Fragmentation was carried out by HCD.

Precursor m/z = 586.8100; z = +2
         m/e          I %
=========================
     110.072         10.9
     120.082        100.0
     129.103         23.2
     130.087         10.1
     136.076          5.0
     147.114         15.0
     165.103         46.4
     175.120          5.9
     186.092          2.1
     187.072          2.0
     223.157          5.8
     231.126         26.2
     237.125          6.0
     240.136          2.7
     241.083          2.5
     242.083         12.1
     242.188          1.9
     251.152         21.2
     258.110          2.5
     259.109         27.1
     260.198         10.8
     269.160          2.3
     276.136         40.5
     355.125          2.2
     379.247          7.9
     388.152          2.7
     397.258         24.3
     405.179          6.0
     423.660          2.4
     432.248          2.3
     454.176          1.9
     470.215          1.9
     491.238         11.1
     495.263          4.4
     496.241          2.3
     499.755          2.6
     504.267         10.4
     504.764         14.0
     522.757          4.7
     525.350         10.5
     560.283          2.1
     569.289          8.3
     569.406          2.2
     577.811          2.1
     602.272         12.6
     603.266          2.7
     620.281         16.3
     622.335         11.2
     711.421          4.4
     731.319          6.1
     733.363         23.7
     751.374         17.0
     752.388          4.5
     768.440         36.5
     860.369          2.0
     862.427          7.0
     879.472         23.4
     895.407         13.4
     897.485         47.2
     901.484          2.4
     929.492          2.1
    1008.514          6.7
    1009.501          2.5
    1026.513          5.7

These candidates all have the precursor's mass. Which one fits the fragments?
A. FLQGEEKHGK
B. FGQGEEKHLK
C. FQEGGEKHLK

Answer C: FQEGGEKHLK.

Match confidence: firm, 99%
Peak labels: {"imm(H)": 110.072, "imm(F)": 120.082, "y1-H2O+": 129.103, "y1-NH3+": 130.087, "y1+": 147.114, "internal EG": 187.072, "internal HL-CO": 223.157, "y2-H2O+": 242.188, "internal HL": 251.152, "internal QE": 258.110, "b2-NH3+": 259.109, "y2+": 260.198, "b2+": 276.136, "y3-H2O+": 379.247, "b3-NH3+": 388.152, "y3+": 397.258, "b3+": 405.179, "y9-H2O++": 504.267, "y9-NH3++": 504.764, "y4+": 525.350, "y6+": 711.421, "y7+": 768.440, "y8-H2O+": 879.472, "b8-H2O+": 895.407, "y8+": 897.485, "y9-NH3+": 1008.514, "b9+": 1026.513}